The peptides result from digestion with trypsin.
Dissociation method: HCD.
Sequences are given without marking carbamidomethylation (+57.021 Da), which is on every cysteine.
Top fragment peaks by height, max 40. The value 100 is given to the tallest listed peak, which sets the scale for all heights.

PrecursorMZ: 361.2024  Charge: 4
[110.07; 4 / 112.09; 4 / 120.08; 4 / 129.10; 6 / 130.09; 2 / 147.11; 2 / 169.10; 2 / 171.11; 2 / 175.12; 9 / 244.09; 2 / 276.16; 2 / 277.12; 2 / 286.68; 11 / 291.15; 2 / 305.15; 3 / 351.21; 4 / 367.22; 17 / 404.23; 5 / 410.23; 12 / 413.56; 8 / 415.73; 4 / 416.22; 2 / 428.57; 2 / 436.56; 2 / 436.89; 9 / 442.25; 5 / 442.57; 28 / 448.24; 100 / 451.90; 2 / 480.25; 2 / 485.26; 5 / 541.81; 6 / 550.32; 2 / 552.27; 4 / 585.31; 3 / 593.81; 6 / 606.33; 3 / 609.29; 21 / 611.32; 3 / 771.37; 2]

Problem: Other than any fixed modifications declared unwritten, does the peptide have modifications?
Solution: No reportable modification.

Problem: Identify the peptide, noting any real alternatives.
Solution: VNELREELQRR (confidence 0.98)

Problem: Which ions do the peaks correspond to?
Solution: 175.12 (y1), 286.68 (y4^2+), 351.21 (y5^2+), 415.73 (y6^2+), 550.32 (y8^2+), 367.22 (y8^3+), 410.23 (y9^3+), 448.24 (y10^3+), 485.26 (y7-NH3^2+), 541.81 (y8-NH3^2+), 606.33 (y9-NH3^2+), 244.09 (NE internal), 112.09 (Imm-R-NH3)

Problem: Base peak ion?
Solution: The annotation at m/z 448.24 is y10^3+, which stands for the last 10 residues (NELREELQRR), charge 3+.

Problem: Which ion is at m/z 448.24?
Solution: Identity of m/z 448.24: y10^3+ - the last 10 residues (NELREELQRR), charge 3+.